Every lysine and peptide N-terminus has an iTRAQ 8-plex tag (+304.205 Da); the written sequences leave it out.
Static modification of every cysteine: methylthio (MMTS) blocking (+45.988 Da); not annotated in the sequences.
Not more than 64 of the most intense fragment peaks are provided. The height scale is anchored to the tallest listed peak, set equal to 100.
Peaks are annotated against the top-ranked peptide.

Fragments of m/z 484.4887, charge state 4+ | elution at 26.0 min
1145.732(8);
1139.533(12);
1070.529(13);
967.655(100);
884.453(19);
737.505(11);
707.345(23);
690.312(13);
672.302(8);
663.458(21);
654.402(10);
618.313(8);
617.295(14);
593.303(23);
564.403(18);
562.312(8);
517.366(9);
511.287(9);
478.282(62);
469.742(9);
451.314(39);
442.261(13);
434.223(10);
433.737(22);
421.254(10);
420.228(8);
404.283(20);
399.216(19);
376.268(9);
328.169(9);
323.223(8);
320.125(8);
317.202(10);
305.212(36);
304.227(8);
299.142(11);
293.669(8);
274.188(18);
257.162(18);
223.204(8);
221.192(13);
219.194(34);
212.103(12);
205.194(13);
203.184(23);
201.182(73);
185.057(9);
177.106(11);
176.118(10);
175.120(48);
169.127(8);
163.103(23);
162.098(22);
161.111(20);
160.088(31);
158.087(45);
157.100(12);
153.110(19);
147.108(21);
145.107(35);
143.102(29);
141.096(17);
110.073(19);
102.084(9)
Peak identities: {"110.07": "Imm-H", "175.12": "y1", "257.16": "y2-NH3", "274.19": "y2", "293.67": "b3++", "305.21": "tag ion", "320.13": "internal DGF", "399.22": "b5++", "421.25": "y3", "434.22": "b6-NH3++", "469.74": "b7-NH3++", "478.28": "y4", "511.29": "b2-H2O", "593.30": "y5", "690.31": "y6-NH3", "707.35": "y6", "884.45": "b6", "1070.53": "b8", "1139.53": "b9-H2O"}
Proposed peptide: HSGPNSADSANDGFVR - near certain
Modifications: only the fixed ones | Formula: C73[13C]7H123N26[15N]O29 | Monoisotopic mass: 1933.9185 Da | Precursor error: +3.7 ppm | Matched intensity: 30% | Bonds covered: 10 of 15 | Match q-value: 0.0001 | Species: Homo sapiens

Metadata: The analysed material came from Homo sapiens. The sample: strain: Calu-3; material: cells. Enzyme: trypsin. Mass spectrometer: TripleTOF 5600.